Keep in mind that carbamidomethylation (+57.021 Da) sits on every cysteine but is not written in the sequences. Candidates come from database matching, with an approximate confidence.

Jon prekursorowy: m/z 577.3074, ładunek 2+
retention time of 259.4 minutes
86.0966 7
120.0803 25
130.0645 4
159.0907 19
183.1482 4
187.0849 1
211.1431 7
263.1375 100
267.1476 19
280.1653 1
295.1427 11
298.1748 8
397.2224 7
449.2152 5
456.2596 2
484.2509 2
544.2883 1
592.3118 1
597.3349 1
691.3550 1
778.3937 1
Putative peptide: FFISPLWPF [0.50]; FFLSPLWPF [0.50]
Peak assignments under the best match:
- 86.0966: imm. L/I
- 120.0803: imm. F
- 159.0907: imm. W
- 183.1482: internal PL-CO
- 211.1431: internal PL
- 263.1375: y2
- 267.1476: a2
- 280.1653: internal ISP-H2O
- 295.1427: b2
- 298.1748: internal ISP
- 397.2224: internal PLW
- 449.2152: y3
- 544.2883: y4-H2O
- 592.3118: b5

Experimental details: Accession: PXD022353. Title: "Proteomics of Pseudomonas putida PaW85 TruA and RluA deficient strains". organism=Pseudomonas putida KT2440. The sample: strain: PaW85 (KT2440 isogenic); material: whole cells; genotype: rluA deletion; medium: M9 glucose + casamino acids; time: mid-log phase. The proteins had been digested by trypsin. The data come from LTQ Orbitrap XL.